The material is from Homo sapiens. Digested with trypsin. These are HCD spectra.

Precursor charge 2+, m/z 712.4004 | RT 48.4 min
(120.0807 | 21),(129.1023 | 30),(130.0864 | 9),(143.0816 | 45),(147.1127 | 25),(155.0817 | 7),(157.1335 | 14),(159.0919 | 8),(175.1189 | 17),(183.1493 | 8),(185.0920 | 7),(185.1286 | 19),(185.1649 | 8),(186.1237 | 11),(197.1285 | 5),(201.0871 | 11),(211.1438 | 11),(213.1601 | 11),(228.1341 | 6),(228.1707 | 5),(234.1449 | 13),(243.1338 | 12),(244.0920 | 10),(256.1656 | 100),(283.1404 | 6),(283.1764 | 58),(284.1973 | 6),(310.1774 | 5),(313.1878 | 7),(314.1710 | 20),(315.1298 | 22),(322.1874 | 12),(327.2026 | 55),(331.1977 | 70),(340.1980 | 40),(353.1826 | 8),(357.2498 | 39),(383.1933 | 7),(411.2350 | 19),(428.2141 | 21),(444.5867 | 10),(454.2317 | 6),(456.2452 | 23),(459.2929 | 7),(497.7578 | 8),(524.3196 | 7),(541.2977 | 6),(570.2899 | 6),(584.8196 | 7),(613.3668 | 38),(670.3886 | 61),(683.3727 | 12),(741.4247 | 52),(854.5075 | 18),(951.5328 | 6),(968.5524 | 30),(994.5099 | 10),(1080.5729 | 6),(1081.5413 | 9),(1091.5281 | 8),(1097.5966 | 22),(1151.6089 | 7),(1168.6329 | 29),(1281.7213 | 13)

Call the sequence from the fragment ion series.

The precursor appears at m/z 712.4004 with charge 2+; its neutral mass is 1422.786 Da.

Series: y; read from: C-terminus; start: water plus a proton (19.018):
y1 147.1127: +128.0949 = K
y2 234.1449: +87.0322 = S
y3 331.1977: +97.0528 = P
y4 459.2929: +128.0952 = K
y6 613.3668: +154.0739 = a gap, perhaps G + P
y7 670.3886: +57.0218 = G
y8 741.4247: +71.0361 = A
y9 854.5075: +113.0828 = L/I
y10 968.5524: +114.0449 = N
y11 1097.5966: +129.0442 = E
y12 1168.6329: +71.0363 = A
y13 1281.7213: +113.0884 = L/I
Mass difference, last y ion to MH+: 142.07 = perhaps A + A

For the b series, read from the N-terminus and start from a proton (1.007):
b 143.0816: +142.0743 = perhaps A + A
b 256.1656: +113.0840 = L/I
b 327.2026: +71.0370 = A
b 456.2452: +129.0426 = E
b 570.2899: +114.0447 = N
b 683.3727: +113.0828 = L/I

From these steps alone: [142.0743 Da]LAENLAG[154.0739 Da]KPSK. L stands for leucine or isoleucine, which have the same mass.

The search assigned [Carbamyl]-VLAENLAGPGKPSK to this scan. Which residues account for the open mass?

- [Carbamyl]-V: calculated 142.074, observed 142.0743
- PG: calculated 154.074, observed 154.0739
The peptide's calculated mass is 1422.783 Da.

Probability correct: 0.99
Peak identities:
| m/z | ion |
|---|---|
| 129.1023 | y1-H2O |
| 130.0864 | y1-NH3 |
| 143.0816 | b1 |
| 147.1127 | y1 |
| 155.0817 | internal-GP |
| 157.1335 | internal-LA-CO |
| 185.0920 | internal-PS |
| 185.1286 | internal-LA |
| 186.1237 | internal-GK |
| 201.0871 | internal-AE |
| 228.1341 | internal-NL |
| 228.1707 | a2 |
| 234.1449 | y2 |
| 244.0920 | internal-EN |
| 256.1656 | b2 |
| 283.1404 | internal-AGPG |
| 283.1764 | internal-PGK |
| 313.1878 | y3-H2O |
| 314.1710 | y3-NH3 |
| 315.1298 | internal-AEN |
| 327.2026 | b3 |
| 331.1977 | y3 |
| 340.1980 | internal-GPGK |
| 428.2141 | internal-LAEN |
| 456.2452 | b4 |
| 459.2929 | y4 |
| 570.2899 | b5 |
| 584.8196 | y12²⁺ |
| 613.3668 | y6 |
| 670.3886 | y7 |
| 683.3727 | b6 |
| 741.4247 | y8 |
| 854.5075 | y9 |
| 951.5328 | y10-NH3 |
| 968.5524 | y10 |
| 1080.5729 | y11-NH3 |
| 1097.5966 | y11 |
| 1151.6089 | y12-NH3 |
| 1168.6329 | y12 |
| 1281.7213 | y13 |